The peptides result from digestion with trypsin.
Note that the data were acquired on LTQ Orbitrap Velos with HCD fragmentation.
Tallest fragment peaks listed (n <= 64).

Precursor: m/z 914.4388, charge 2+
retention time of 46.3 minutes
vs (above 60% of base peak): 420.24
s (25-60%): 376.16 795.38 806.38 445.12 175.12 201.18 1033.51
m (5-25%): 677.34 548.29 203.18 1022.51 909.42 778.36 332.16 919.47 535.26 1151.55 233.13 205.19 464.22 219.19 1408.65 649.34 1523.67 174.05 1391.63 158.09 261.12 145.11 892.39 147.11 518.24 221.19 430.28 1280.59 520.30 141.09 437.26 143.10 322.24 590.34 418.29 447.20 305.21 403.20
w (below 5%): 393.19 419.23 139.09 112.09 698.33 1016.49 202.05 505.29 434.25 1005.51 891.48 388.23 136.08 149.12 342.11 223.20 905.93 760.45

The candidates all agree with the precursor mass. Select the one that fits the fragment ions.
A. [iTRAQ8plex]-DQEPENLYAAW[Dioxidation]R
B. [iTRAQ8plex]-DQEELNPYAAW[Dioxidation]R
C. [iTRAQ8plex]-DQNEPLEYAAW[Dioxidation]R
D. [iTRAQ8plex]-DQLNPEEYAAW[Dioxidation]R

B
Series b and y, matched ions: 11 for A, 17 for B, 9 for C and 9 for D.

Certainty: high, 90%
Peak labels: 112.09 (immonium R-NH3); 136.08 (immonium Y); 158.09 (y1-NH3); 175.12 (y1); 233.13 (PY-CO internal); 261.12 (PY internal); 305.21 (intact tag); 332.16 (PYA internal); 376.16 (y2-NH3); 393.19 (y2); 403.20 (PYAA internal); 420.24 (b1); 447.20 (y3-NH3); 464.22 (y3); 518.24 (y4-NH3); 520.30 (a2); 535.26 (y4); 548.29 (b2); 649.34 (a3); 677.34 (b3); 698.33 (y5); 795.38 (y6); 806.38 (b4); 891.48 (a5); 892.39 (y7-NH3); 905.93 (parent-NH3++); 909.42 (y7); 919.47 (b5); 1005.51 (a6); 1016.49 (b6-NH3); 1022.51 (y8); 1033.51 (b6); 1151.55 (y9); 1280.59 (y10); 1391.63 (y11-NH3); 1408.65 (y11)